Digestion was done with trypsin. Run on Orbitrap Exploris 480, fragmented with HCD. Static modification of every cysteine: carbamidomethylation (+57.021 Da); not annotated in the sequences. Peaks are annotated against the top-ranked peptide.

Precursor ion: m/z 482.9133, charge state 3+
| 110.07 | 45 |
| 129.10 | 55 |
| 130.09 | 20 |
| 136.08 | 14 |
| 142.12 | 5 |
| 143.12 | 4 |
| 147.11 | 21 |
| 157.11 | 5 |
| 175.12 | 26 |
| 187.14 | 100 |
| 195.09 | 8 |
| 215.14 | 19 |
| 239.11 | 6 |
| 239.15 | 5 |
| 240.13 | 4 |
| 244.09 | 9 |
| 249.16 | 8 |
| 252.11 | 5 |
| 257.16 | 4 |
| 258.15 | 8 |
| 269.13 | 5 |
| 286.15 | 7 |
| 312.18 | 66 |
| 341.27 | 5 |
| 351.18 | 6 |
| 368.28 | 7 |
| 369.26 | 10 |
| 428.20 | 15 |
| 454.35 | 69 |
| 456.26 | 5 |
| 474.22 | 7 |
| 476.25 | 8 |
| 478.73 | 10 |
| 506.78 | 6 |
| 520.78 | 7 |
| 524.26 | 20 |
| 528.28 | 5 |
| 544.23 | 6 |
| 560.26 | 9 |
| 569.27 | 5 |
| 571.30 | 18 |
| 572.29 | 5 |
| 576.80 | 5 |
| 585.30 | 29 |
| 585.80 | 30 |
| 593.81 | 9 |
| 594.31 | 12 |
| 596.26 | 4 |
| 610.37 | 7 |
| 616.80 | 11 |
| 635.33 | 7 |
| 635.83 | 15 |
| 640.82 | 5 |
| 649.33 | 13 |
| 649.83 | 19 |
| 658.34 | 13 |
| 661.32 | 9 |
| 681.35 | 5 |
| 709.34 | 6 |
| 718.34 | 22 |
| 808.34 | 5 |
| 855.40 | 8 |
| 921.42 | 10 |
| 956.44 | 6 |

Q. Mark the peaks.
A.
ion	m/z
y1	175.12
y2	312.18
y4	524.26
y5	661.32
y6	718.34
y7	855.40
y7²⁺	428.20
y8	956.44
y8²⁺	478.73
y9²⁺	560.26
y10²⁺	616.80
b2	215.14
y1-H2O	157.11
a2	187.14
internal-HG	195.09
internal-TH	239.11
imm. H	110.07
imm. Y	136.08

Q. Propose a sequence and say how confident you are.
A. TIIYTHGHPDHR, 99%

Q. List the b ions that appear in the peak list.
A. b2.